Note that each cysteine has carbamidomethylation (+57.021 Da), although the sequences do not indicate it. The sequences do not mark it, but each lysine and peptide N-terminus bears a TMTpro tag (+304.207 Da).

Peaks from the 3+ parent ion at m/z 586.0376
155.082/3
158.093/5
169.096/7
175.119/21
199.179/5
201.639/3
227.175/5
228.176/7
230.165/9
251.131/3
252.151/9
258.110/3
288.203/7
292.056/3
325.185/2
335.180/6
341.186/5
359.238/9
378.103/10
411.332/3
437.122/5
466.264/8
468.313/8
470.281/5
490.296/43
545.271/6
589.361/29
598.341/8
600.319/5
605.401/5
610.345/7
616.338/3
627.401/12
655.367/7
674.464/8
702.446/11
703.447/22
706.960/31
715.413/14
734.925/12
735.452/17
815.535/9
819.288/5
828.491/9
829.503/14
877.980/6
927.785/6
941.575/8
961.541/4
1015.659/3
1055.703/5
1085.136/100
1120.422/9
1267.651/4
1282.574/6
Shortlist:
  GQVLILLVEQALR: secure, 99%
Modified residues: only the fixed ones; Formula: C74[13C]7H143N19[15N]2O21; Monoisotopic mass: 1755.0943 Da; Intensity explained: 31%; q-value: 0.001; Protein: NBAS subunit of NRZ tethering complex (NBAS, A2RRP1); Taxon: Homo sapiens; Order not shown by the fragments: G1-Q2, E9-Q10
Labelled peaks: 490.296 = b2; 589.361 = b3; 175.119 = y1; 715.413 = y6; 702.446 = b4; 828.491 = y7; 815.535 = b5; 359.238 = y3; 598.341 = y5-H2O; 941.575 = y8; 288.203 = y2; 470.281 = y4-NH3; 158.093 = y1-NH3; 616.338 = y5

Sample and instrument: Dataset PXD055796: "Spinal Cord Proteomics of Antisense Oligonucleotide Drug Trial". Sample species: Homo sapiens. Conditions of this sample: run type: fraction series; material: spinal cord tissue; extract: high-pH reversed-phase peptide fraction; fraction: 43. Proteolysis: trypsin. Measured on Orbitrap Astral (HCD).